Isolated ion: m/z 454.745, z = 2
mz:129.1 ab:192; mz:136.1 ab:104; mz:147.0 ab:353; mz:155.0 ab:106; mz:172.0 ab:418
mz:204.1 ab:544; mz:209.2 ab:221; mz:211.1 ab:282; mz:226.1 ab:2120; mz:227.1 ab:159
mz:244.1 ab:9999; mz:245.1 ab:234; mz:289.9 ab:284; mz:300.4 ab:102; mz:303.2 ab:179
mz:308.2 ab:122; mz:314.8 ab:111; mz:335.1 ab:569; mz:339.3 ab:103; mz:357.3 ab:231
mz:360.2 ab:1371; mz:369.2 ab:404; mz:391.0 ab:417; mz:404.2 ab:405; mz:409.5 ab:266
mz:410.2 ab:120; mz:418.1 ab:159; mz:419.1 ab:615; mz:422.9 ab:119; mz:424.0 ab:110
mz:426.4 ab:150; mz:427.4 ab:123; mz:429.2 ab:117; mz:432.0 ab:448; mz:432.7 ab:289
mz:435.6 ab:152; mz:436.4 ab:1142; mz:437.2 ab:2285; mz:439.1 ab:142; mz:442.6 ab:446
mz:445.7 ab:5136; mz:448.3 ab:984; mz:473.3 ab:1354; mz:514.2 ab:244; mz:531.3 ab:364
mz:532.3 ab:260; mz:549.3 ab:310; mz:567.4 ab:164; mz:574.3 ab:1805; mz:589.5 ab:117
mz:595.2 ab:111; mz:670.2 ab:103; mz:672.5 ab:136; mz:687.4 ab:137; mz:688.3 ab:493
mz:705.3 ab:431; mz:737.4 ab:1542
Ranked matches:
* [Carbamidomethyl]-NYLGSIGK (confidence 0.90)
Mods: carbamidomethylation on the N-terminus
Monoisotopic mass: 907.4763 Da
Explained intensity: 37%
Precursor neutral mass: 907.475 Da
Fragment annotation: 445.7 -> parent-H2O²⁺, 574.3 -> y6, 737.4 -> y7, 360.2 -> y7-H2O²⁺, 448.3 -> b3, 335.1 -> b2, 204.1 -> y2, 688.3 -> b6-NH3, 705.3 -> b6, 172.0 -> b1, 404.2 -> y4, 369.2 -> y7²⁺, 147.0 -> y1

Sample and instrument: Sampled organism(s): Staphylococcus aureus subsp. aureus str. Newman. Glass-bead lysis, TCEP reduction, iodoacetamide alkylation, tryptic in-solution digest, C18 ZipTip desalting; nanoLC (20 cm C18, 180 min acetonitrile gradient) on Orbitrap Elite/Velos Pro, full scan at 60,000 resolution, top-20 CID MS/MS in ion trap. The sample: strain: Newman; material: cells; medium: chemically defined medium without methionine; treatment: methionine addition after methionine deprivation; dose: 10 mM methionine; time: 240 min after methionine addition; method: Orbitrap Elite, label-free. Digestion enzyme: trypsin. Fragmentation method: CID. Low-resolution MS/MS; allow 0.5 m/z on fragment masses.